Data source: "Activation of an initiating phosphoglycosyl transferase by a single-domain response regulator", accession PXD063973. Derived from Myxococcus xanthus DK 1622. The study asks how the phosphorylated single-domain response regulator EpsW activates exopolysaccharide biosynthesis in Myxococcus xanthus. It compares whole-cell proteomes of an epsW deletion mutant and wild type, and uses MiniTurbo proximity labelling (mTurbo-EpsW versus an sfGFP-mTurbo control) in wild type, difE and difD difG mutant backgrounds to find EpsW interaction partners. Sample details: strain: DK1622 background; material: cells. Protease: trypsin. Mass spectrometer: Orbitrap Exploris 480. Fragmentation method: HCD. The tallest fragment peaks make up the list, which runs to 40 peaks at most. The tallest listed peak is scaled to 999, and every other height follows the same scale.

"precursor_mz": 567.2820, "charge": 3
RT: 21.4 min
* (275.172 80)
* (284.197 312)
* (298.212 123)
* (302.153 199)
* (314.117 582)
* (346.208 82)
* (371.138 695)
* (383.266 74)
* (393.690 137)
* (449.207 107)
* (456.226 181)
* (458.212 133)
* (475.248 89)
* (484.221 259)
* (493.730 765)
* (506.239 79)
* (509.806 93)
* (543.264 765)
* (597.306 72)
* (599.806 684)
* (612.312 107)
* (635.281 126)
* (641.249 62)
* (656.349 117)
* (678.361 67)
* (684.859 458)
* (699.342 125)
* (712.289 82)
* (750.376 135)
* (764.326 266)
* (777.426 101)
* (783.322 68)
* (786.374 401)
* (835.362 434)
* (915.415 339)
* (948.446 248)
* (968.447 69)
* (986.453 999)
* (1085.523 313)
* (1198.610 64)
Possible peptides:
1. EAMGLLVAESSHEAAGK, probability 99%
Modifications: none
Elemental formula: C71H118N20O26S
Precursor mass error: -0.3 ppm
Protein match: Uncharacterized protein (MXAN_0816, Q1DE44)
Location: 629-645
Taxon: Myxococcus xanthus
Observed mass: 1698.824 Da
Order taken from the database: E1-A2, A15-K17
Identified fragments:
y3	275.172
y4	346.208
y5	475.248
y6	612.312
y7	699.342
y8	786.374
y8^2	393.690
y9	915.415
y9^2	458.212
y10	986.453
y10^2	493.730
y11	1085.523
y11^2	543.264
y12	1198.610
y12^2	599.806
y13^2	656.349
y14^2	684.859
y15^2	750.376
y9-18^2	449.207
y10-18	968.447
b3-18	314.117
b4-18	371.138
b5-18	484.221
b6-18	597.306
internal-GLL	284.197
internal-MGL	302.153
internal-GLLV	383.266